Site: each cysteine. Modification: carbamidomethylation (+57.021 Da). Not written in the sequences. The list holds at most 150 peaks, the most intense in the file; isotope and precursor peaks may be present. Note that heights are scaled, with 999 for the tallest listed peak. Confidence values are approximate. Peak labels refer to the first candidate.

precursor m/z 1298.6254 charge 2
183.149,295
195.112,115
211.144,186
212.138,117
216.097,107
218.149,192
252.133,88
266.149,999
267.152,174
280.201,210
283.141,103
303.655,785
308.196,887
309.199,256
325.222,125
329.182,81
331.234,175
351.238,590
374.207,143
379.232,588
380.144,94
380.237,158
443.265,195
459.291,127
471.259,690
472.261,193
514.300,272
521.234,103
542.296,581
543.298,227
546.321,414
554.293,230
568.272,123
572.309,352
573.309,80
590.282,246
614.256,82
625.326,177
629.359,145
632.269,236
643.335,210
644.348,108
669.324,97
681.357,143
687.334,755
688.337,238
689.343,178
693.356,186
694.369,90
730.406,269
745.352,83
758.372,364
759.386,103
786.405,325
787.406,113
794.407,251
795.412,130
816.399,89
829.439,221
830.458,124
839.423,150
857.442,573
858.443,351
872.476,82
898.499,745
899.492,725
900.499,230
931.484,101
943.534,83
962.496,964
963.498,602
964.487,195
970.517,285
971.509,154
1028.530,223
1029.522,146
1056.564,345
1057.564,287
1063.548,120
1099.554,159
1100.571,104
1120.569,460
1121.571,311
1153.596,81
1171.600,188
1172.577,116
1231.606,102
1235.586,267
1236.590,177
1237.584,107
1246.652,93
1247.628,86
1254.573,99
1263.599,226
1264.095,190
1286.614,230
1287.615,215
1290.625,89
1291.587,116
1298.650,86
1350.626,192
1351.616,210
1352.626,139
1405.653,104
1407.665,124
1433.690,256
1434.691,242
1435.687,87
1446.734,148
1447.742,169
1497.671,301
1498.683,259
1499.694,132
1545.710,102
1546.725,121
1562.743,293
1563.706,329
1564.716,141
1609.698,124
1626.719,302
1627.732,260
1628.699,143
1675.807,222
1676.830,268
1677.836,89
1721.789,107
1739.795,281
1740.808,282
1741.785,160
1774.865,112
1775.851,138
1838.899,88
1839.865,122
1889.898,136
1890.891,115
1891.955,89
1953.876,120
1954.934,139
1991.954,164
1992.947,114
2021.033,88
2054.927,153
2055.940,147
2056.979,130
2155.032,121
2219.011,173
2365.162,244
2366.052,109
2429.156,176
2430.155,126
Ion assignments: y2 +AK (218.149), y3 +I (331.234), y4 +Q (459.291), y5 +S (546.321), y6 +M(ox) (693.356), y7 +T (794.407), y9 +PA (962.496), y10 +T (1063.548), y11 +G (1120.569), y12 +D (1235.586), y13 +D (1350.626), y14 +F (1497.671), y15 +E (1626.719), y16 +L (1739.795), y17 +V (1838.899), y18 +D (1953.876), y19 +T (2054.927), b3 +APP (266.149), b4 +I (379.232), b5 +Y (542.296), b6 +T (643.335), b7 +D (758.372), b8 +V (857.442), b9 +L (970.517), b10 +E (1099.554), b11 +F (1246.652), y6-CH4SO (629.359), y7-CH4SO (730.406), y9-CH4SO (898.499), y11-CH4SO (1056.564), y13-CH4SO (1286.614), y14-CH4SO (1433.690), y15-NH3 (1609.698), y16-CH4SO (1675.807), y16-H2O (1721.789), y18-CH4SO (1889.898), y23-NH3++ (1254.573), b6-H2O (625.326), b8-H2O (839.423), a4 (351.238), a5 (514.300), a8 (829.439), int. PPI (308.196), int. SQI (329.182), int. PIY (374.207), int. YTD (380.144), int. PPIY (471.259), int. PPIYT (572.309), int. PIYTD (590.282), int. PATM(ox)SQ (632.269), int. PPIYTD (687.334), int. PIYTDV (689.343), b3 M+1 (267.152), int. PPI M+1 (309.199), b4 M+1 (380.237), int. PPIY M+1 (472.261), b5 M+1 (543.298), int. PPIYT M+1 (573.309), int. PPIYTD M+1 (688.337), y7 M+1 (795.412), b8 M+1 (858.443), y9 M+1 (963.498), y11-CH4SO M+1 (1057.564), y11 M+1 (1121.571), y12 M+1 (1236.590), y12 M+2 (1237.584), y13-CH4SO M+1 (1287.615), y14-CH4SO M+1 (1434.691), y14-CH4SO M+2 (1435.687), y14 M+1 (1498.683), y14 M+2 (1499.694), y15 M+1 (1627.732), y16 M+1 (1740.808), y18-CH4SO M+1 (1890.891), y19 M+1 (2055.940)
Proposed peptides: {"APPIYTDVLEFDDGTPATM(ox)SQIAK": 0.99}
Mods: oxidation on M19
Theoretical neutral mass: 2595.2414 Da
Cleavages seen: 19 of 23
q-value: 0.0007
Protein: Cytochrome c1, heme protein, mitochondrial (CYC1, P08574)
Position in protein: 245-268
Protein's organism: Homo sapiens
Precursor neutral mass: 2595.236 Da
Termini: one end was not made by the enzyme

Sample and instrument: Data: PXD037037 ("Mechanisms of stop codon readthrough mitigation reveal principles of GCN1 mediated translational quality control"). The study covers Caenorhabditis elegans and Homo sapiens. Proteins were digested with trypsin. For these measurements the instrument was Q Exactive HF and fragmentation was done by HCD.